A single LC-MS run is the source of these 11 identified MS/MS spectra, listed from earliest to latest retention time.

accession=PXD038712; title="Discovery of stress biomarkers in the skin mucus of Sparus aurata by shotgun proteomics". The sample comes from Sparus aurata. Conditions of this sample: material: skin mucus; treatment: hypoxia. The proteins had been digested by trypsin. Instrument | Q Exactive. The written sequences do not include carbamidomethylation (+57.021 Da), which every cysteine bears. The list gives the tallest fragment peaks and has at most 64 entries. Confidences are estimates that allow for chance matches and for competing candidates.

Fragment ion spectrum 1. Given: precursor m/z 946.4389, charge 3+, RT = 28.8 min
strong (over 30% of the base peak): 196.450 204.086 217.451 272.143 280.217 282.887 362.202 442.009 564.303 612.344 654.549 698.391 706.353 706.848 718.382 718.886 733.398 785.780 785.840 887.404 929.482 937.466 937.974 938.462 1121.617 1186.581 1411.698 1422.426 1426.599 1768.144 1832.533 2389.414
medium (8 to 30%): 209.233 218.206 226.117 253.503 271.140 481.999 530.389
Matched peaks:
b3 271.140
y3 362.202
y5 612.344
y12^2 706.353
y15-17^2 887.404
y8 929.482
y10 1186.581
y12 1411.698
b12 1426.599
Putative peptide: AAQQQENYNHNQPQEQPGYHIQSK
Conf.: 90%

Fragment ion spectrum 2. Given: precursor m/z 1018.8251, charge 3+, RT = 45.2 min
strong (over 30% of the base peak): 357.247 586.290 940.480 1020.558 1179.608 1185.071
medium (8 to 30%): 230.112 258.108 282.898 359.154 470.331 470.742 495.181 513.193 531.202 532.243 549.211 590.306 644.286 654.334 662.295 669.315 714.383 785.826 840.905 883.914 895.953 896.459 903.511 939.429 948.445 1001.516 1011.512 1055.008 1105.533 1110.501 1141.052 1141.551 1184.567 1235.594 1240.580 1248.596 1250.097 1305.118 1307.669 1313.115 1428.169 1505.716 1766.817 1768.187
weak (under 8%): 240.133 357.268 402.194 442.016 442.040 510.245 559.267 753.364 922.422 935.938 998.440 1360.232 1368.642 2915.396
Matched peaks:
internal APA 240.133
internal GAE 258.108
internal TQE 359.154
y8^2 470.742
b5 559.267
y5 586.290
y11^2 590.306
y13^2 654.334
b6-18 669.315
y6 714.383
y18^2 883.914
y19-17^2 939.429
y8 940.480
y9 1011.512
y21^2 1055.008
y22^2 1105.533
y23^2 1141.052
y11 1179.608
y24^2 1184.567
y24^2 13C 1185.071
y25^2 1248.596
y13 1307.669
y26^2 1313.115
y27-17^2 1368.642
y18 1766.817
Putative peptide: TVTQEQSATTLQSGAEDGAPAAPEKPEGQR
Conf.: 90%

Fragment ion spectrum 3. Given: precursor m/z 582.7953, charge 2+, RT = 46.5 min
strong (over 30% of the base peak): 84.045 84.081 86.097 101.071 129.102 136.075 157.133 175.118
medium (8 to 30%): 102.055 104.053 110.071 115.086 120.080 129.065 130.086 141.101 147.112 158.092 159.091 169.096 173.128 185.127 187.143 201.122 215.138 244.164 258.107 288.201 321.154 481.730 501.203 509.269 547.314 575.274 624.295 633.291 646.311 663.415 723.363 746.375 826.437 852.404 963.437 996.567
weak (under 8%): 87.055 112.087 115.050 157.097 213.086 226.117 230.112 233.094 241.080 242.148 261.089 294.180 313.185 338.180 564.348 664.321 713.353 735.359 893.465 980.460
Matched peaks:
E-18 immonium 84.045
K-17 immonium 84.081
L/I immonium 86.097
Q immonium 101.071
E immonium 102.055
F immonium 120.080
y1-18 129.102
y1-17 130.086
y1 147.112
a2 157.133
b2 185.127
y2 294.180
b3 313.185
y9-18^2 481.730
y5 509.269
y6 624.295
y7 723.363
y8 852.404
y9-17 963.437
y9 980.460
Putative peptide: ALQEVDGGTFK
Conf.: 90%

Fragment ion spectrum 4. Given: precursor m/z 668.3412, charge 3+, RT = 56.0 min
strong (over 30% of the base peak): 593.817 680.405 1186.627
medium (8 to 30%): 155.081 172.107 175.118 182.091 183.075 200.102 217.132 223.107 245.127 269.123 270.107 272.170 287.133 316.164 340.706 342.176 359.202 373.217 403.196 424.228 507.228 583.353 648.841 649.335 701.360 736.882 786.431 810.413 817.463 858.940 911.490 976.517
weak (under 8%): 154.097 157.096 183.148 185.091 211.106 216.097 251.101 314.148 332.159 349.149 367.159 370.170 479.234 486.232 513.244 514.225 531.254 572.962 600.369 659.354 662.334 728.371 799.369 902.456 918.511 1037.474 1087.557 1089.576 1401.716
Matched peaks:
internal PG 155.081
internal SP-28 157.096
a2 172.107
y1 175.118
b2-18 182.091
b2-17 183.075
internal SP 185.091
b2 200.102
internal SQ 216.097
internal PF-28 217.132
internal PF 245.127
b3-18 269.123
b3-17 270.107
y2 272.170
b3 287.133
internal SPF-18 314.148
internal PFA 316.164
internal SPF 332.159
y6^2 340.706
b4-17 367.159
internal SQPG 370.170
y3 373.217
internal ASPF 403.196
internal PGNTH 507.228
b5-18 513.244
b5-17 514.225
b5 531.254
y16^3 572.962
y5 583.353
y11^2 593.817
y12-18^2 648.841
y12-17^2 649.335
p-18^3 662.334
y6 680.405
y13^2 701.360
y14-17^2 728.371
y14^2 736.882
b8-18 799.369
y15^2 810.413
y7 817.463
y16^2 858.940
y17^2 902.456
y8 918.511
y10 1089.576
y11 1186.627
y13 1401.716
Putative peptide: QASPFASQPGNTHPPITPR
Conf.: 99%

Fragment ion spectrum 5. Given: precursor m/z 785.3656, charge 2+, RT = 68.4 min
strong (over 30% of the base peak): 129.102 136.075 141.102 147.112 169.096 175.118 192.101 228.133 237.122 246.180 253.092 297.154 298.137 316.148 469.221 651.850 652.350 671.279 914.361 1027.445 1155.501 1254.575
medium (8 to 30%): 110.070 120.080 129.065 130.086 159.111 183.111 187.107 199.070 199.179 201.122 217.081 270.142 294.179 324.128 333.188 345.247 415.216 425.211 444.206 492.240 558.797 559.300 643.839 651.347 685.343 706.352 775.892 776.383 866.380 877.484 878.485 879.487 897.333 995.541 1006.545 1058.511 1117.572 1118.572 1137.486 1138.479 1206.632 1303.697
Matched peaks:
Y immonium 136.075
a2 159.111
b2-18 169.096
y1 175.118
b2 187.107
internal SE-18 199.070
internal SE 217.081
internal VQ 228.133
b3-18 298.137
b3 316.148
b4 415.216
internal SEVQ 444.206
y3 469.221
y5 671.279
y7-17 897.333
y7 914.361
y8 1027.445
y9-18 1137.486
y9-17 1138.479
y9 1155.501
y10 1254.575
Putative peptide: VSEVQLQDSDYMR
Conf.: 99%

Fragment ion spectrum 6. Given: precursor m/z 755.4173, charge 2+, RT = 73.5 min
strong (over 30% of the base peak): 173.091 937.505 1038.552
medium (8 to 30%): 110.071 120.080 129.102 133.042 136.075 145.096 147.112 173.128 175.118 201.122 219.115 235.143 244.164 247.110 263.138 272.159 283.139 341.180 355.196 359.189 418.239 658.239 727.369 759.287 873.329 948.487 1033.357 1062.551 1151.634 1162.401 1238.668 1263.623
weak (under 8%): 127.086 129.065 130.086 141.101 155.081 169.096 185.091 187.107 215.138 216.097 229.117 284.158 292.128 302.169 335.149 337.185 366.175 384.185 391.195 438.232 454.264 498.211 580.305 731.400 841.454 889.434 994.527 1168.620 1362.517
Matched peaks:
a2 145.096
b2-18 155.081
b2 173.091
y1 175.118
a3 244.164
b3 272.159
internal SIT-18 284.158
internal SIT 302.169
b4-18 341.180
b4 359.189
b5-18 454.264
y7 727.369
y9 937.505
y10 1038.552
b12 1151.634
y12 1238.668
Putative peptide: TAVSITPLPSPSPSR
Conf.: 99%

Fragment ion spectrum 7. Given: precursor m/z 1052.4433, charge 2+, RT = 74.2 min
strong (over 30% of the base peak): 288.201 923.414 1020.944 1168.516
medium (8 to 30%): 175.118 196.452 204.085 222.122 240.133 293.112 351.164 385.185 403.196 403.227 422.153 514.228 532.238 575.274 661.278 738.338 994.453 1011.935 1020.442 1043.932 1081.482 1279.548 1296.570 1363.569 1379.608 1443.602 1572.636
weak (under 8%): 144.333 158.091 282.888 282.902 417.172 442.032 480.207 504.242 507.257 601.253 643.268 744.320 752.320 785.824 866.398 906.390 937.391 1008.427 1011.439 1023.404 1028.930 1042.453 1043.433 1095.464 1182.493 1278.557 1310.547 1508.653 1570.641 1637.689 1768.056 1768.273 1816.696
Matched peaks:
y1-17 158.091
y1 175.118
b2-18 222.122
b2 240.133
y2 288.201
internal YE 293.112
b3-18 385.185
b3 403.196
y3 403.227
internal YEE 422.153
a4 504.242
b4-18 514.228
b4 532.238
y5 575.274
b5-18 643.268
b5 661.278
y6 738.338
b6-64 744.320
y7 866.398
y8-17 906.390
y8 923.414
y9 994.453
p-64^2 1020.442
p-64^2 13C 1020.944
b8 1023.404
p-18^2 1043.433
p-17^2 1043.932
y10 1081.482
y11 1168.516
y12-18 1278.557
y12-17 1279.548
y12 1296.570
y13-64 1379.608
y13 1443.602
y14-64 1508.653
y14 1572.636
y15-64 1637.689
b16 1816.696
Putative peptide: [Gln->pyro-Glu]-QKYEEM[Oxidation]QSSAGQYGDDLR
Conf.: 90%

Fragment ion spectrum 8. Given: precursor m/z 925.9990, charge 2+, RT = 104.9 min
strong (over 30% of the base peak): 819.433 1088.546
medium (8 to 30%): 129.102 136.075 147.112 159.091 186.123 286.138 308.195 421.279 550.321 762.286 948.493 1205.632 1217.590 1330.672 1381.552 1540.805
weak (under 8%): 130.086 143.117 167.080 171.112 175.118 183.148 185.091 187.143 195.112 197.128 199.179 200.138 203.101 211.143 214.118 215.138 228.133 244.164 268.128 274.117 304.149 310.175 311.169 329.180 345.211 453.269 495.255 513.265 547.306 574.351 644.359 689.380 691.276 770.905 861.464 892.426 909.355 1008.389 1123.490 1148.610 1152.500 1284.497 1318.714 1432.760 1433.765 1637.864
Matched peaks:
y1 175.118
a2 186.123
b2 214.118
internal PPI 308.195
b3 311.169
internal PPIL 421.279
internal PILE 453.269
internal PPILE 550.321
y14^2 770.905
y15^2 819.433
y8 892.426
y10 1088.546
y11 1217.590
y12 1330.672
y14 1540.805
y15 1637.864
Putative peptide: NVPPILEPVGCSTLAQR
Conf.: 90%
Apparently also in the isolation window: AVDWPFEEDDSGCPTK (2+), giving y1 147.112, b2 171.112, b3 286.138, y3 345.211, y9 1008.389, y11 1284.497, y12 1381.552

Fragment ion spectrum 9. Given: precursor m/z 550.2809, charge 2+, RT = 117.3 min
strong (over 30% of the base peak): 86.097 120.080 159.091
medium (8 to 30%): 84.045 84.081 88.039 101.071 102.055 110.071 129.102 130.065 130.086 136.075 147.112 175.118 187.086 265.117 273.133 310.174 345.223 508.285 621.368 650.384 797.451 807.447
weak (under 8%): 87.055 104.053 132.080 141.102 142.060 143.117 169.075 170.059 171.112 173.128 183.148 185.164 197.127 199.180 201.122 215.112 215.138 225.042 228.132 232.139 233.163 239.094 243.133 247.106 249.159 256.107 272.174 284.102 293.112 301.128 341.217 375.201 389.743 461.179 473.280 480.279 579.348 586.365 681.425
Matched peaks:
E-18 immonium 84.045
L/I immonium 86.097
a1 102.055
Y immonium 136.075
internal LG-28 143.117
W immonium 159.091
internal LG 171.112
y1 175.118
y2-17 215.112
y2 232.139
a2 265.117
b2 293.112
y3 345.223
b3-18 461.179
y4 508.285
y5 621.368
y6 807.447
Putative peptide: EYWLYLGR
Conf.: 99%

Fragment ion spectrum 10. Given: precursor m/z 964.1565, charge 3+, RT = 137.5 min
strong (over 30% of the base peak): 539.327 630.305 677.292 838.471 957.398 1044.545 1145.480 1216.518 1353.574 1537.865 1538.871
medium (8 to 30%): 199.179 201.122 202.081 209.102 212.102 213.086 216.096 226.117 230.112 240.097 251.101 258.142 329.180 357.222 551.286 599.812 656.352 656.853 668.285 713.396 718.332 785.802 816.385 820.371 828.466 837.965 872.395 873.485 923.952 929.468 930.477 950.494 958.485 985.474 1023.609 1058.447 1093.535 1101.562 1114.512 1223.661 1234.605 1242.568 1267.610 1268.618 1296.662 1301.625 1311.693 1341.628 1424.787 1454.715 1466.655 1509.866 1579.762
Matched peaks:
b2 201.122
internal HA 209.102
internal SQ 216.096
internal YS 251.101
internal NIT 329.180
b3 357.222
b10^2 551.286
b11^2 599.812
b12^2 656.352
b12^2 13C 656.853
y12-18^2 668.285
y12^2 677.292
b7 828.466
b15^2 837.965
b15^2 13C 838.471
b16^2 873.485
y17^2 923.952
y8 957.398
p-17^3 958.485
b9 1044.545
y9 1058.447
b10 1101.562
y10 1145.480
y11 1216.518
y23^2 1267.610
b12 1311.693
y12 1353.574
b13 1424.787
y13 1466.655
a14 1509.866
b14 1537.865
b14 13C 1538.871
y14 1579.762
Putative peptide: LSRPFNITDGPLLLHASTGMYSSQER
Conf.: 99%

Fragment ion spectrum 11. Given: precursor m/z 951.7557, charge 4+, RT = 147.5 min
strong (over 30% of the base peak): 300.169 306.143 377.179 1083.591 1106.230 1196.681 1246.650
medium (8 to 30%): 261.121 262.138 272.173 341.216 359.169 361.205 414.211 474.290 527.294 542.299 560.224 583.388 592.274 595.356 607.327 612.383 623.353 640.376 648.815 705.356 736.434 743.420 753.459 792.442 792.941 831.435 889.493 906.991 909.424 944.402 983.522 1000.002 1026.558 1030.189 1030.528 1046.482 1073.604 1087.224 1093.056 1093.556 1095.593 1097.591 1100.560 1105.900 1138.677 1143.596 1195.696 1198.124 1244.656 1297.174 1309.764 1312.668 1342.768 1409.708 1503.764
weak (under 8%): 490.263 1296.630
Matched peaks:
a2 272.173
b2 300.169
internal LNL 341.216
internal WLN 414.211
b4 527.294
y10^2 542.299
y5 583.388
a5 612.383
b5-17 623.353
b5 640.376
b6-17 736.434
y6 743.420
b6 753.459
y14^2 792.442
y14^2 13C 792.941
y23^3 831.435
y18^2 1000.002
y10 1083.591
y20^2 1093.056
y20^2 13C 1093.556
y11 1196.681
y22^2 1198.124
y23^2 1246.650
y24^2 1297.174
y12 1309.764
b12 1312.668
b26^2 1409.708
Putative peptide: LWLNLIGSQGETPPISVNEGDHHLLPGSVCPVLVR
Conf.: 90%